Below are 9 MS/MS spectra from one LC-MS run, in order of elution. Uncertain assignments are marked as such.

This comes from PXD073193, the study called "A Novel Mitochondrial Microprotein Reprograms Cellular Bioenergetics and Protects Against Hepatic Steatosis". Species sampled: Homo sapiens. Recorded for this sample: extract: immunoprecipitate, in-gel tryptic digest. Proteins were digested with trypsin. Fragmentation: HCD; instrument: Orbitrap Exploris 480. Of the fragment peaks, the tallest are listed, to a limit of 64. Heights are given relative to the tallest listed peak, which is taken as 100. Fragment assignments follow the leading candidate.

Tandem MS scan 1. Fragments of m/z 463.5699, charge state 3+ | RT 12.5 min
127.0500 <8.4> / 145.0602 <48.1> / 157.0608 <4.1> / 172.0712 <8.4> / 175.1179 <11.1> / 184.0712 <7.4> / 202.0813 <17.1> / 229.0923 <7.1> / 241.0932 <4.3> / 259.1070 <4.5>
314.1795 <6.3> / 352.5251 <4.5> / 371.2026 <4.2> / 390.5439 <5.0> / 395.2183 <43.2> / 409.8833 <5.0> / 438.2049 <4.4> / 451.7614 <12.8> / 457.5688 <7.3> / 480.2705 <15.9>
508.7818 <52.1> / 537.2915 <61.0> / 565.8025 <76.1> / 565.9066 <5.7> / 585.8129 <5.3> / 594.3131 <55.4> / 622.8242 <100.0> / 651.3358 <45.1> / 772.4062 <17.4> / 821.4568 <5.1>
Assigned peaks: 622.8242 = y12^2+, 594.3131 = y11^2+, 145.0602 = b2, 651.3358 = y13^2+, 202.0813 = b3, 175.1179 = y1, 127.0500 = b2-H2O, 184.0712 = b3-H2O, 457.5688 = precursor-H2O^3+, 371.2026 = y3-NH3
Interpretation: SGGEM[Oxidation]LKVGGS[Dehydrated]VNR
Reliability: doubtful, 20%
Not ruled out: SGGE[Dehydrated]M[Oxidation]LKVGGSVNR - doubtful, 20%; anything else - tentative, 60%
The site of the modification is ambiguous.

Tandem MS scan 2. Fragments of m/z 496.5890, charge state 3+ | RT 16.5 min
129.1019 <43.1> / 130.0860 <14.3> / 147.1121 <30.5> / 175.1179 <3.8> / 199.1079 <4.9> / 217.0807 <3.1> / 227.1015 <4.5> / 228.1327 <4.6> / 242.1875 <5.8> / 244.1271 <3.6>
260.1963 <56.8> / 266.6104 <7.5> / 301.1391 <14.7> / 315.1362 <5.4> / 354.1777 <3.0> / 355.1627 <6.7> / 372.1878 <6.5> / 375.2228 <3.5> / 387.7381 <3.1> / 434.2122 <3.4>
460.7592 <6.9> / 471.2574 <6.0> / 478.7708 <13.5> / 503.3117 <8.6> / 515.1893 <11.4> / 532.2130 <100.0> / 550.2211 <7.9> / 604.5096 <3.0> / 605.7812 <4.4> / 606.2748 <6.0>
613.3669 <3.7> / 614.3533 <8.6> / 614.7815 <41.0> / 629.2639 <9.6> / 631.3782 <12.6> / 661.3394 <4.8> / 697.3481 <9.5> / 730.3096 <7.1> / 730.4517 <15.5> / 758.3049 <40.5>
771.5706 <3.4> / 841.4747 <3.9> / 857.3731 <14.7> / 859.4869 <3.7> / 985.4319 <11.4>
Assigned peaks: 532.2130 = b4, 260.1963 = y2, 129.1019 = y1-H2O, 614.7815 = b10^2+, 758.3049 = b6, 147.1121 = y1, 730.4517 = y6, 857.3731 = b7, 130.0860 = y1-NH3, 478.7708 = y8^2+, 631.3782 = y5, 985.4319 = b8, 515.1893 = b4-NH3, 629.2639 = b5, 697.3481 = internal PEVQKD, 503.3117 = y4, 614.3533 = y5-NH3, 266.6104 = b4^2+, 730.3096 = a6, 372.1878 = internal QKD, 606.2748 = b10-NH3^2+, 471.2574 = internal VQKD, 242.1875 = y2-H2O, 315.1362 = b5^2+, 199.1079 = internal PE-CO, 228.1327 = internal VQ, 227.1015 = internal PE, 605.7812 = b10-H2O^2+, 841.4747 = y7-H2O, 859.4869 = y7, 613.3669 = y5-H2O, 244.1271 = internal KD, 375.2228 = y3
Interpretation: RYD[Dehydrated]DPEVQKDIK
Reliability: tentative, 45%
Not ruled out: RYDD[Dehydrated]PEVQKDIK - tentative, 40%
The site of the modification is ambiguous.

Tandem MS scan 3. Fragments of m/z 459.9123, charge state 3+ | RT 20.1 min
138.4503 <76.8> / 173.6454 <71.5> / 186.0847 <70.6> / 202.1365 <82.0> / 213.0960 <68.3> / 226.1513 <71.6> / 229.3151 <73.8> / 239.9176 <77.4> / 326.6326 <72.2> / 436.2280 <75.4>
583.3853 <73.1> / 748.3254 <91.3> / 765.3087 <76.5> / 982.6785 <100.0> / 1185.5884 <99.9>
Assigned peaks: 1185.5884 = b13-NH3, 436.2280 = y4, 226.1513 = b2
Interpretation: KPGFSPRGGGFGGR at M+1
Reliability: doubtful, 25%
Not ruled out: anything else - leaning, 75%

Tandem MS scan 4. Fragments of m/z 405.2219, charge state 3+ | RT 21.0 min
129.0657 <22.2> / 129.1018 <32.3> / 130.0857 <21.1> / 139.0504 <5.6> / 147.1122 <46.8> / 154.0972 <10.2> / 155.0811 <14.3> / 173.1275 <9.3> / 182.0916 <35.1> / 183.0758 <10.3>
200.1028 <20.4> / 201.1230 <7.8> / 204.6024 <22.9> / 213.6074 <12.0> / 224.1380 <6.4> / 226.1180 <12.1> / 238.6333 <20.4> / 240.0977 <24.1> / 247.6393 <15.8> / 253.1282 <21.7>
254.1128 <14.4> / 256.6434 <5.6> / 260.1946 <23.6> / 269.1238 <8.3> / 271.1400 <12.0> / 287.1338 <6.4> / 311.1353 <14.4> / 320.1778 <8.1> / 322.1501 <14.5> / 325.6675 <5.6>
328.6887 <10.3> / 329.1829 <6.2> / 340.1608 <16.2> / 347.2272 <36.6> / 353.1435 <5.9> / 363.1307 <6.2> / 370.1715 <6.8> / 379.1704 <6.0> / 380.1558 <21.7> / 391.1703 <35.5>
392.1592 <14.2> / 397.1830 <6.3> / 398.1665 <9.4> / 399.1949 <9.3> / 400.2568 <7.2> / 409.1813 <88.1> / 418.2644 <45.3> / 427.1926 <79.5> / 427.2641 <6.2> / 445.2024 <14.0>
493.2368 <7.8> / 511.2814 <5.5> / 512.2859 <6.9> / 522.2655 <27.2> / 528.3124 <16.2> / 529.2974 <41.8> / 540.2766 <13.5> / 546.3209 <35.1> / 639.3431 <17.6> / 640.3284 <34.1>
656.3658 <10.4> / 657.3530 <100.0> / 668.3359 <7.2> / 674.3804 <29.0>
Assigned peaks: 657.3530 = y6-NH3, 409.1813 = b5-H2O, 427.1926 = b5, 147.1122 = y1, 418.2644 = y4, 529.2974 = y5-NH3, 347.2272 = y3, 182.0916 = b2-H2O, 546.3209 = y5, 129.1018 = y1-H2O, 674.3804 = y6, 522.2655 = b6-H2O, 260.1946 = y2, 253.1282 = b3-H2O, 130.0857 = y1-NH3, 200.1028 = b2, 340.1608 = b4, 528.3124 = y5-H2O, 322.1501 = b4-H2O, 254.1128 = b3-NH3, 540.2766 = b6, 271.1400 = b3, 656.3658 = y6-H2O, 328.6887 = y6-H2O^2+, 183.0758 = b2-NH3, 399.1949 = a5, 269.1238 = internal QAS-H2O, 201.1230 = y4-NH3^2+, 400.2568 = y4-H2O, 668.3359 = b7, 287.1338 = internal QAS, 329.1829 = y6-NH3^2+
Interpretation: QAAS[Dehydrated]SLQQASLK
Reliability: leaning, 70%
Not ruled out: QAASS[Dehydrated]LQQASLK - doubtful, 15%
The site of the modification is ambiguous.

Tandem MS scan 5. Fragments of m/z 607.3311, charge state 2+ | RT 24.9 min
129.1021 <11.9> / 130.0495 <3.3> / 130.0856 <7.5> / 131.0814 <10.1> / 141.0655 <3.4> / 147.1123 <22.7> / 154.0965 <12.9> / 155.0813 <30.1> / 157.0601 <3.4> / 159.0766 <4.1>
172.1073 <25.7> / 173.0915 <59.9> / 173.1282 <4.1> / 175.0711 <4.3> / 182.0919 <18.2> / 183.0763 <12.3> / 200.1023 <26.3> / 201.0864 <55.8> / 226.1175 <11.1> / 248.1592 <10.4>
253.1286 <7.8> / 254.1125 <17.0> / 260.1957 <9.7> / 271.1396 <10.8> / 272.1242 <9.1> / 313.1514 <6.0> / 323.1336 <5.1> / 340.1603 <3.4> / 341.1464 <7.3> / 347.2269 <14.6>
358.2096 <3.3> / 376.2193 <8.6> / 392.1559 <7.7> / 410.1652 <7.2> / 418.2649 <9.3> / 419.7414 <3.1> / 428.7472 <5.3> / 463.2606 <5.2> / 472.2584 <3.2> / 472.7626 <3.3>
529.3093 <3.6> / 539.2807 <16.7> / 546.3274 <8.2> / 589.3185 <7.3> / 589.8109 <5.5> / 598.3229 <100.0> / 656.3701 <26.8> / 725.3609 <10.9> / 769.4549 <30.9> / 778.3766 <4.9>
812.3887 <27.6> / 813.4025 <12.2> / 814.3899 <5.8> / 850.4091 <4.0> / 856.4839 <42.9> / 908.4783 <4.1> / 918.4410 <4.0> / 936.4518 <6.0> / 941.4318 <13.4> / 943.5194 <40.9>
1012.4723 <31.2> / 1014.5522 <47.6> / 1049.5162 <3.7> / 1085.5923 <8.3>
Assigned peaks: 598.3229 = precursor-H2O^2+, 1014.5522 = y10, 856.4839 = y8, 943.5194 = y9, 769.4549 = y7-H2O, 656.3701 = y6-H2O, 200.1023 = b2, 172.1073 = a2, 147.1123 = y1, 182.0919 = b2-H2O, 254.1125 = b3-NH3, 347.2269 = y3, 183.0763 = b2-NH3, 129.1021 = y1-H2O, 271.1396 = b3, 131.0814 = internal AS-CO, 260.1957 = y2, 418.2649 = y4, 1085.5923 = y11, 546.3274 = y5, 253.1286 = b3-H2O, 130.0856 = y1-NH3, 341.1464 = b4-NH3, 410.1652 = b5-NH3, 936.4518 = b10-H2O, 428.7472 = y8^2+, 463.2606 = y9-H2O^2+, 778.3766 = b8-H2O, 159.0766 = internal AS, 850.4091 = b9-NH3, 157.0601 = internal SS[Dehydrated], 141.0655 = internal AS-H2O, 340.1603 = b4-H2O, 472.7626 = y9^2+ isotope, 472.2584 = y9^2+, 419.7414 = y8-H2O^2+
Interpretation: QAASS[Dehydrated]LQQASLK
Reliability: doubtful, 35%
Not ruled out: anything else - leaning, 65%

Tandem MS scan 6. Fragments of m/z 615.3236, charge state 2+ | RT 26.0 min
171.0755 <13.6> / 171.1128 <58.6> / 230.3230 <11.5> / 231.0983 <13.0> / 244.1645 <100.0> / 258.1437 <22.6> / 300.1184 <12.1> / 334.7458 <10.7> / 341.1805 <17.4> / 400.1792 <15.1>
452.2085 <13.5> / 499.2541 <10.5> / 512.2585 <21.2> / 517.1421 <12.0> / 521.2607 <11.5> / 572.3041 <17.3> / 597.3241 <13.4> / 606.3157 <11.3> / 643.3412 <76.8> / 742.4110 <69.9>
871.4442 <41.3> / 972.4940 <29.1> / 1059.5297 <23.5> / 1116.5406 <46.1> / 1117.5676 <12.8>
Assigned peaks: 244.1645 = y2, 643.3412 = y6, 742.4110 = y7, 171.1128 = b2, 1116.5406 = y11, 871.4442 = y8, 972.4940 = y9, 1059.5297 = y10, 258.1437 = b3, 341.1805 = b4-H2O, 572.3041 = y5, 400.1792 = internal VAS[Formyl]N, 231.0983 = internal TE, 521.2607 = y10-H2O^2+, 606.3157 = precursor-H2O^2+
Interpretation: LGSTEVAS[Formyl]NVPK
Reliability: fairly confident, 85%
Not ruled out: anything else - doubtful, 15%

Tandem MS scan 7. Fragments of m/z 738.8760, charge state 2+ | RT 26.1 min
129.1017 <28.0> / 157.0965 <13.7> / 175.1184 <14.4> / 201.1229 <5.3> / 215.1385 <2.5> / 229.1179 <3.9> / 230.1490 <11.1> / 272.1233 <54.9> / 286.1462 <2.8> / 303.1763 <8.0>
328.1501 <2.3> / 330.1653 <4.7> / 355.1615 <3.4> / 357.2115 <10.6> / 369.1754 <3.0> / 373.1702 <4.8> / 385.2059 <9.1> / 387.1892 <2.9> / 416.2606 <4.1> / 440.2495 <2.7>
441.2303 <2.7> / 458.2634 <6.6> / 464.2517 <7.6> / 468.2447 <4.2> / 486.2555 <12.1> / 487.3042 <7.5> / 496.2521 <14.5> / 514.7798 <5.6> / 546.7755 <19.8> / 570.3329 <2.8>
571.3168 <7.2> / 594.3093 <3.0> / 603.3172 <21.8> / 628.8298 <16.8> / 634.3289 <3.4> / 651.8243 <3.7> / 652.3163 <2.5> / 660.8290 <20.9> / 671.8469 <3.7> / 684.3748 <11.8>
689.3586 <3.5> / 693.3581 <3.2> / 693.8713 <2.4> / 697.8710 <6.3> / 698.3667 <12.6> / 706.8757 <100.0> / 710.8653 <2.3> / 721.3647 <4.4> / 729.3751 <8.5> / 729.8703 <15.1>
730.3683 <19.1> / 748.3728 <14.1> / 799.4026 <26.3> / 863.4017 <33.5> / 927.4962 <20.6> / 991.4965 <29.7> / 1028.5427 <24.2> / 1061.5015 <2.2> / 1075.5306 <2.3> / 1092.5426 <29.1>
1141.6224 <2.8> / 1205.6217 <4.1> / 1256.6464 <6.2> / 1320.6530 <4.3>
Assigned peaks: 706.8757 = precursor-CH4SO^2+, 272.1233 = b3, 863.4017 = y7, 991.4965 = y8, 1092.5426 = y9, 129.1017 = a2, 799.4026 = y7-CH4SO, 1028.5427 = y9-CH4SO, 603.3172 = y10^2+, 660.8290 = y11^2+, 927.4962 = y8-CH4SO, 546.7755 = y9^2+, 730.3683 = precursor-NH3^2+, 628.8298 = y11-CH4SO^2+, 729.8703 = precursor-H2O^2+, 496.2521 = y8^2+, 175.1184 = y1, 748.3728 = y6, 157.0965 = b2, 486.2555 = b5, 684.3748 = y6-CH4SO, 230.1490 = internal TK, 357.2115 = a4, 385.2059 = b4, 729.3751 = b7, 303.1763 = y2, 464.2517 = y8-CH4SO^2+, 571.3168 = y10-CH4SO^2+, 514.7798 = y9-CH4SO^2+, 201.1229 = internal DL-CO, 330.1653 = internal DLT, 1320.6530 = y11, 468.2447 = b5-H2O, 1205.6217 = y10, 416.2606 = y3, 229.1179 = internal DL, 651.8243 = b12^2+, 634.3289 = y5, 594.3093 = y10-H2O^2+, 1141.6224 = y10-CH4SO, 570.3329 = y5-CH4SO, 215.1385 = internal LT, 652.3163 = y11-NH3^2+
Interpretation: GVDLTKDNM[Oxidation]ALQR
Reliability: confident, 99%

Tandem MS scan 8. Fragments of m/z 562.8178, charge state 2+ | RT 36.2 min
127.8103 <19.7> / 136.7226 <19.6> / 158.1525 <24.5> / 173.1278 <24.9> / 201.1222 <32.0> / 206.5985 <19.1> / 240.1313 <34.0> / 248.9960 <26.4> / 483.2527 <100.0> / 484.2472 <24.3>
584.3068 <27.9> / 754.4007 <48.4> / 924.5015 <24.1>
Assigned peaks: 483.2527 = y4, 754.4007 = y7, 240.1313 = b3-H2O, 201.1222 = b2, 584.3068 = y5, 173.1278 = a2, 924.5015 = y9
Interpretation: ISGLGLTPE[Dehydrated]QK
Reliability: tentative, 40%
Not ruled out: anything else - tentative, 60%

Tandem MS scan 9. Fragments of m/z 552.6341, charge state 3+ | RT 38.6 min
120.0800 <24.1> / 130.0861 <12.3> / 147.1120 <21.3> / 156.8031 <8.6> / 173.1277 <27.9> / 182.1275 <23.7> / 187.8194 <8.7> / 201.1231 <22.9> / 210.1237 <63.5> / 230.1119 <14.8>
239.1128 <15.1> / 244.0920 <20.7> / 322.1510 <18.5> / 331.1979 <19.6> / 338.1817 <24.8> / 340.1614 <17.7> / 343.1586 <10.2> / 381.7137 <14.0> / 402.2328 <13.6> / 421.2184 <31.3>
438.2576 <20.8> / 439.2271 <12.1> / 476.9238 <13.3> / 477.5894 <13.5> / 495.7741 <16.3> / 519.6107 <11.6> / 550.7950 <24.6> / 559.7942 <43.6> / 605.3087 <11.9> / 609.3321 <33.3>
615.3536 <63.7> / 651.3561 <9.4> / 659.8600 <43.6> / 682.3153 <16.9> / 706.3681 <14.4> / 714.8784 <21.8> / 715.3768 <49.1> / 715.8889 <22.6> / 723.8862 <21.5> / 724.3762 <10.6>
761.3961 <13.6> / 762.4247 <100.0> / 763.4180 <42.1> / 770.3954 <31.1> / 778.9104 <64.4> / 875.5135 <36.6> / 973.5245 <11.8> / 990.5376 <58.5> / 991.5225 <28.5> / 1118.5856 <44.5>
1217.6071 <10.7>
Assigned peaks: no assignments
Interpretation: not identified